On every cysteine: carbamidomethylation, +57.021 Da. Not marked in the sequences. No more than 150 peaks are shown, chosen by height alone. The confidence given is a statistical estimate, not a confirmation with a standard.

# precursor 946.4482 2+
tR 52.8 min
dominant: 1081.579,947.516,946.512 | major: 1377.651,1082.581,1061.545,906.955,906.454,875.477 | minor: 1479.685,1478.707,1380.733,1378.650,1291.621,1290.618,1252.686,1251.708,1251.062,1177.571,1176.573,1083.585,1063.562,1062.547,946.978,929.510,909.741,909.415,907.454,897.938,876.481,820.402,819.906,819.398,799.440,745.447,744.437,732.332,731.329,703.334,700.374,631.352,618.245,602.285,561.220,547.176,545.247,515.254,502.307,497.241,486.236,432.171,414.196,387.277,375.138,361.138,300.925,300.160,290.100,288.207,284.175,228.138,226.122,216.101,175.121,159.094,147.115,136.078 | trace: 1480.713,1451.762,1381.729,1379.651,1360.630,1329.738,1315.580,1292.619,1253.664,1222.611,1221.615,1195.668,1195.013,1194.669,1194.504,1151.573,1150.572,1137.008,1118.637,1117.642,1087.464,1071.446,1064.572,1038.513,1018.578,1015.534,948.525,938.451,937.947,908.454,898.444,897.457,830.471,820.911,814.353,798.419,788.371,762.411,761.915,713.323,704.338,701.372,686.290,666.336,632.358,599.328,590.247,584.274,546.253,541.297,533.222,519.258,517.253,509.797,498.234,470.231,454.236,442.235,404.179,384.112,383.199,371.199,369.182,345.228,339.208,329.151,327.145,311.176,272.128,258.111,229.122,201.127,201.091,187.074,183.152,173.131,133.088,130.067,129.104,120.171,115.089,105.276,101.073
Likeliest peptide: ADLNTSNDN(deam)AMLEDVIR
P(correct): 0.95
Mods: deamidation on N9
Molecular formula: C76H126N22O32S
Theoretical neutral mass: 1890.8629 Da
Precursor mass error: +10.0 ppm
Explained intensity: 22%
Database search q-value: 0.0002
Measured neutral mass: 1890.882 Da
Annotated peaks:
y1 175.12
b2 187.07
y2 288.21
b3 300.16
y3 387.28
b5-H2O 497.24
y4 502.31
b5 515.25
b6-H2O 584.27
b6 602.29
y5 631.35
y5 isotope 632.36
y6 744.44
y6 isotope 745.45
y7 875.48
y7 isotope 876.48
precursor-NH3(2+) 937.95
precursor-NH3(2+) isotope 938.45
y9 1061.55
y9 isotope 1062.55
y10 1176.57
y10 isotope 1177.57
y11 1290.62
y11 isotope 1291.62
y11 2nd isotope 1292.62
y12-NH3 1360.63
y12 1377.65
y12 isotope 1378.65
y12 2nd isotope 1379.65
y13 1478.71

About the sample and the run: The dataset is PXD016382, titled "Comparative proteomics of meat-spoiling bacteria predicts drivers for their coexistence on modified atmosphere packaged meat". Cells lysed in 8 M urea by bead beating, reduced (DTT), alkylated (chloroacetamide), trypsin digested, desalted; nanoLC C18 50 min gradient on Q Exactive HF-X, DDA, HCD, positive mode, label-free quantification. Sample details: material: bacterial cells; medium: meat simulation medium; time: exponential growth phase. Proteins were subjected to digestion with trypsin. Instrument: Q Exactive HF-X (fragmentation by HCD).